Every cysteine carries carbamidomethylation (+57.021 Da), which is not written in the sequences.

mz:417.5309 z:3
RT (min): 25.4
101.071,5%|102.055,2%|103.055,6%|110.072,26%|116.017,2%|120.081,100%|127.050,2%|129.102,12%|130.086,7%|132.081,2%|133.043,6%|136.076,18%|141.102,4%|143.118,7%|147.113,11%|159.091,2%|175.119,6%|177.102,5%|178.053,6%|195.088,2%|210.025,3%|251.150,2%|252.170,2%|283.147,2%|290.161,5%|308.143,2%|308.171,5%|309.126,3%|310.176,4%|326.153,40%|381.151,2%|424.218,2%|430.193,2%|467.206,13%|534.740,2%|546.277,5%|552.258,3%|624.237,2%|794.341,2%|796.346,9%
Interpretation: FGLHGADENYK
How sure: 0.99
Modifications: none | Precursor error: -1.5 ppm | Explained intensity: 66% | Bonds covered: 6 of 10 | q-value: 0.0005 | Precursor neutral mass: 1249.571 Da
Matched peaks:
- 147.11: y1 +K
- 310.18: y2 +Y
- 424.22: y3 +N
- 796.35: y7
- 467.21: y8++ +H
- 552.26: y10++ +GL
- 129.10: y1-H2O
- 130.09: y1-NH3
- 283.15: b6-H2O++
- 177.10: a2
- 195.09: internal HG
- 251.15: internal LH
- 308.17: internal GLH
- 381.15: internal HGAD
- 102.06: imm. E
- 110.07: imm. H
- 120.08: imm. F
- 136.08: imm. Y

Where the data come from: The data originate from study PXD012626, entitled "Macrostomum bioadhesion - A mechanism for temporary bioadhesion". The sample is from Macrostomum lignano. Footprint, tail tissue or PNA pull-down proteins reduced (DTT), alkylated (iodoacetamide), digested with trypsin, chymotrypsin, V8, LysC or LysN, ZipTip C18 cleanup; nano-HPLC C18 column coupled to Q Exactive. Sample conditions: strain: DV1; material: adhesive footprints. Proteolysis was carried out with trypsin. Tandem mass spectra were obtained on Q Exactive by means of HCD fragmentation.